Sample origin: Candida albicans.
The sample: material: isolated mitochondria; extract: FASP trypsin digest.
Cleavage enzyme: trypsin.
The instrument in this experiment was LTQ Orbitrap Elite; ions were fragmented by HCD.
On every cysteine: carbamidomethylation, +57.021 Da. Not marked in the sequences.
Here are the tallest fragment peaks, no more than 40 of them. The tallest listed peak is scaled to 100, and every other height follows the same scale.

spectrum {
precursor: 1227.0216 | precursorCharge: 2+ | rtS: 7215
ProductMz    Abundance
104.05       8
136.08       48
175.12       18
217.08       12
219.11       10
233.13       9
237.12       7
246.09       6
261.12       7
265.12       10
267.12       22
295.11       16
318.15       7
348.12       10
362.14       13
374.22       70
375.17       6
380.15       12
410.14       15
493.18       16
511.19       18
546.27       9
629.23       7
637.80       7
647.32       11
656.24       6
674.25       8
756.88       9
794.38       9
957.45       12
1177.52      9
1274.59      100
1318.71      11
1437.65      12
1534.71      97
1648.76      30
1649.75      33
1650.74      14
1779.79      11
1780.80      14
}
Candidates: {"YMDTYMNPYPGYYFTGDGAAR": "very high, 99%"}
PTMs: none; Elemental formula: C112H149N25O34S2; Mass error: +6.0 ppm; Intensity explained: 92%; Bonds covered: 14 of 20; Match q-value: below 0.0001; Source protein: Acetyl-coenzyme A synthetase 2 (ACS2, Q8NJN3); Location: 501-521; Organism: Candida albicans; Neutral mass: 2452.029 Da
Ion assignments: y1 (175.12) | y4 (374.22) | y6 (546.27) | y7 (647.32) | y8 (794.38) | y9 (957.45) | y12 (1274.59) | y12²⁺ (637.80) | y13 (1437.65) | y14 (1534.71) | y15 (1648.76) | y16 (1779.79) | b2 (295.11) | b3 (410.14) | b4 (511.19) | b5 (674.25) | b4-H2O (493.18) | b5-H2O (656.24) | a2 (267.12) | int. DT (217.08) | int. PY-CO (233.13) | int. TY-CO (237.12) | int. MN (246.09) | int. PY (261.12) | int. TY (265.12) | int. YPG (318.15) | int. MDT (348.12) | int. DTY-H2O (362.14) | int. NPY (375.17) | int. DTY (380.15) | imm M (104.05) | imm Y (136.08) | y15+i (1649.75) | y16+i (1780.80)